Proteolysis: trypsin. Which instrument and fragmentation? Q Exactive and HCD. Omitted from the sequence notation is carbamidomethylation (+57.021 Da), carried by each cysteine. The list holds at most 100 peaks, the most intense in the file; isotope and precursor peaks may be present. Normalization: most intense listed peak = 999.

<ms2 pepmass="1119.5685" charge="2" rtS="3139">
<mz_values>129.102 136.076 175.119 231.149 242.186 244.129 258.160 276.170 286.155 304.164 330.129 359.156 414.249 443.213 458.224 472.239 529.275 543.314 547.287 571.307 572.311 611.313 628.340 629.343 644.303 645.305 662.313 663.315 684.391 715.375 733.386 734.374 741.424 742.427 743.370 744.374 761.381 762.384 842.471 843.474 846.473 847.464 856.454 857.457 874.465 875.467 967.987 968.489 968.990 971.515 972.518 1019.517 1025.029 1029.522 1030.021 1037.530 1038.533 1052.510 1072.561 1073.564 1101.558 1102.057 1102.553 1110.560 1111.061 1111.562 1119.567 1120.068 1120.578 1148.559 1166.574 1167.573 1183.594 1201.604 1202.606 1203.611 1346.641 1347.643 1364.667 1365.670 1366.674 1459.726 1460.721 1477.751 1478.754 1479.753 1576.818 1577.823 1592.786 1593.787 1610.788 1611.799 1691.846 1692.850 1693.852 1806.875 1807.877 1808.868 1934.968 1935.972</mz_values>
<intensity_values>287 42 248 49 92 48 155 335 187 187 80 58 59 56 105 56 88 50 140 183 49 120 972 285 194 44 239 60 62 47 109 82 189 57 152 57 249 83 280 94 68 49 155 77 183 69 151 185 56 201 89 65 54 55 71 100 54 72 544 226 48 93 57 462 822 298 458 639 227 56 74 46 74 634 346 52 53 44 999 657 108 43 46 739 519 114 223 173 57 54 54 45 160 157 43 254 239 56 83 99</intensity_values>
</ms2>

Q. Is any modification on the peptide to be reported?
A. Yes. To be listed: oxidation to kynurenine on W1.

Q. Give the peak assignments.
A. 175.12 (y1) | 628.34 (y5) | 741.42 (y6) | 842.47 (y7) | 971.52 (y8) | 1072.56 (y9) | 1201.60 (y10) | 1364.67 (y11) | 1477.75 (y12) | 1576.82 (y13) | 1691.85 (y14) | 1806.88 (y15) | 304.16 (b2) | 547.29 (b4) | 662.31 (b5) | 761.38 (b6) | 874.47 (b7) | 1037.53 (b8) | 1166.57 (b9) | 1610.79 (b13) | 1934.97 (b16) | 967.99 (b16(2+)) | 611.31 (y5-NH3) | 1183.59 (y10-H2O) | 1460.72 (y12-NH3) | 286.16 (b2-H2O) | 414.25 (b3-H2O) | 529.28 (b4-H2O) | 644.30 (b5-H2O) | 743.37 (b6-H2O) | 856.45 (b7-H2O) | 1019.52 (b8-H2O) | 1148.56 (b9-H2O) | 1592.79 (b13-H2O) | 276.17 (a2) | 733.39 (a6) | 846.47 (a7) | 1110.56 (parent-H2O(2+)) | 1111.06 (parent-NH3(2+)) | 1119.57 (parent(2+)) | 242.19 (int LK) | 244.13 (int KD) | 330.13 (int DDV) | 359.16 (int KDD) | 443.21 (int DDVL) | 458.22 (int KDDV) | 472.24 (int LKDD) | 136.08 (imm Y) | 629.34 (y5 M+1) | 645.31 (b5-H2O M+1) | 663.32 (b5 M+1) | 742.43 (y6 M+1) | 744.37 (b6-H2O M+1) | 762.38 (b6 M+1) | 843.47 (y7 M+1) | 857.46 (b7-H2O M+1) | 875.47 (b7 M+1) | 968.49 (b16(2+) M+1) | 968.99 (b16(2+) M+2) | 972.52 (y8 M+1) | 1038.53 (b8 M+1) | 1073.56 (y9 M+1) | 1111.56 (parent-NH3(2+) M+1) | 1120.07 (parent(2+) M+1) | 1120.58 (parent(2+) M+2) | 1167.57 (b9 M+1) | 1202.61 (y10 M+1) | 1203.61 (y10 M+2) | 1365.67 (y11 M+1) | 1366.67 (y11 M+2) | 1478.75 (y12 M+1) | 1479.75 (y12 M+2) | 1577.82 (y13 M+1) | 1593.79 (b13-H2O M+1) | 1611.80 (b13 M+1) | 1692.85 (y14 M+1) | 1693.85 (y14 M+2) | 1807.88 (y15 M+1) | 1808.87 (y15 M+2) | 1935.97 (b16 M+1)

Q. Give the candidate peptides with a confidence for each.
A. W(+3.99)LKDDVLYETETLPNLER
Conf.: strong, 90%